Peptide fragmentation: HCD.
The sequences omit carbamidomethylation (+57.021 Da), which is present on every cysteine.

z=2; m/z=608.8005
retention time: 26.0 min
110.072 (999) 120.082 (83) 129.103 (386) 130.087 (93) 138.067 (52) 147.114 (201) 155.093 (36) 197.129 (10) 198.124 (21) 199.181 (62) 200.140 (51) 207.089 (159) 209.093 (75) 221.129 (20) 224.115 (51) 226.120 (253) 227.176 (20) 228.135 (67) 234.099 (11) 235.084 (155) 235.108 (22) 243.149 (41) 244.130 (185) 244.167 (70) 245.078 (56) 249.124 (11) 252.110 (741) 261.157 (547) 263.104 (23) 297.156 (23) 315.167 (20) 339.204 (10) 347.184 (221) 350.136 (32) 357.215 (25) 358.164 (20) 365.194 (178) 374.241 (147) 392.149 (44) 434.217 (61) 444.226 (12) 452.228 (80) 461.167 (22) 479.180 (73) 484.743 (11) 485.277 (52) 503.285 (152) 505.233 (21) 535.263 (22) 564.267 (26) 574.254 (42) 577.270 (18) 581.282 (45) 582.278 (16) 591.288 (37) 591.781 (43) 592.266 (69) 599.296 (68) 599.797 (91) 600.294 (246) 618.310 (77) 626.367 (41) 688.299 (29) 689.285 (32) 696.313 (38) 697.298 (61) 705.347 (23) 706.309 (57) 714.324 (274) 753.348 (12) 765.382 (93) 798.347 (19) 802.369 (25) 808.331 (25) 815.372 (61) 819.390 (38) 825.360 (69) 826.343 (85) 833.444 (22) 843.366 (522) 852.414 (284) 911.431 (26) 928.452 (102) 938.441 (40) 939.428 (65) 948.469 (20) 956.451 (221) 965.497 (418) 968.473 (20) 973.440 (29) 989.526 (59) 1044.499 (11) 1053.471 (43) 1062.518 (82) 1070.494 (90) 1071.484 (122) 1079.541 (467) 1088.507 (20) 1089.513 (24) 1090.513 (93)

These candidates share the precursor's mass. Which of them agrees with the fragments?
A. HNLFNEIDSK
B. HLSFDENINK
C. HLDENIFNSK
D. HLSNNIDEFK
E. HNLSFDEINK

Choice E, HNLSFDEINK.

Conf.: almost certain, 99%
Interpreted peaks: 110.07 immonium H | 120.08 immonium F | 129.10 y1-H2O | 130.09 y1-NH3 | 147.11 y1 | 200.14 NL-CO internal | 224.12 a2 | 228.14 NL internal | 234.10 b2-H2O | 235.08 b2-NH3 | 235.11 SF internal | 244.13 y2-NH3 | 245.08 DE internal | 252.11 b2 | 261.16 y2 | 263.10 FD internal | 297.16 NLS-H2O internal | 315.17 NLS internal | 347.18 b3-H2O | 350.14 SFD internal | 357.22 y3-NH3 | 358.16 DEI internal | 365.19 b3 | 374.24 y3 | 392.15 FDE internal | 434.22 b4-H2O | 452.23 b4 | 479.18 SFDE internal | 485.28 y4-H2O | 503.29 y4 | 505.23 FDEI internal | 581.28 b5-H2O | 599.30 b5 | 599.80 precursor-H2O^2 | 600.29 precursor-NH3^2 | 618.31 y5 | 696.31 b6-H2O | 697.30 b6-NH3 | 714.32 b6 | 765.38 y6 | 815.37 a7 | 825.36 b7-H2O | 826.34 b7-NH3 | 843.37 b7 | 852.41 y7 | 928.45 a8 | 938.44 b8-H2O | 939.43 b8-NH3 | 948.47 y8-NH3 | 956.45 b8 | 965.50 y8 | 1053.47 b9-NH3 | 1062.52 y9-NH3 | 1070.49 b9 | 1079.54 y9